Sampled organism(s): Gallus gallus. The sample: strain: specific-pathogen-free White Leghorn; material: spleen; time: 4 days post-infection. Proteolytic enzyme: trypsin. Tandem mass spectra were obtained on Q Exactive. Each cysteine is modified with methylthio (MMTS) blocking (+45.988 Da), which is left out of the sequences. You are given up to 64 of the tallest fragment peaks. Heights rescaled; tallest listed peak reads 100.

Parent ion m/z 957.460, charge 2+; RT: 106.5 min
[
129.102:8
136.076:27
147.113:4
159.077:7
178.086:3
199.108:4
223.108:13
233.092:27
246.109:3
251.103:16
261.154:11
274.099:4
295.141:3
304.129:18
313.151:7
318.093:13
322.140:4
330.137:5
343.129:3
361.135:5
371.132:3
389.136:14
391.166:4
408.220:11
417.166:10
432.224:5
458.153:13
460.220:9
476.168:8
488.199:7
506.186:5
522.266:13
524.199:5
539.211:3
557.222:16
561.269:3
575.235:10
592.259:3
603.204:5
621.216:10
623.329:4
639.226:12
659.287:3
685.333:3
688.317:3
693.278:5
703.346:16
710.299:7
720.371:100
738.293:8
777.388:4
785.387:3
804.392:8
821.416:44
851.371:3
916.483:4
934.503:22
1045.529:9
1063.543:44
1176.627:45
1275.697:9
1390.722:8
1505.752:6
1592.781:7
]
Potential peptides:
* YSASDDVIELTPTNFNK (confidence 0.99)
Modifications: none
Share of listed intensity explained: 80%
Bond coverage: 14 of 16
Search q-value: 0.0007
Neutral mass: 1912.905 Da
Peptide ends: one end was not made by the enzyme
Marked peaks: 129.102 y1-H2O, 136.076 immonium Y, 147.113 y1, 159.077 SA internal, 199.108 TP internal, 223.108 a2, 233.092 b2-H2O, 246.109 SAS internal, 251.103 b2, 261.154 y2, 295.141 PTN-H2O internal, 304.129 b3-H2O, 313.151 PTN internal, 318.093 SDD internal, 322.140 b3, 361.135 SASD internal, 408.220 y3, 460.220 PTNF internal, 506.186 b5-H2O, 522.266 y4, 524.199 b5, 621.216 b6-H2O, 639.226 b6, 703.346 y6-NH3, 710.299 a7, 720.371 y6, 738.293 b7, 804.392 y7-NH3, 821.416 y7, 851.371 b8, 916.483 y8-H2O, 934.503 y8, 1045.529 y9-H2O, 1063.543 y9, 1176.627 y10, 1275.697 y11, 1390.722 y12, 1505.752 y13, 1592.781 y14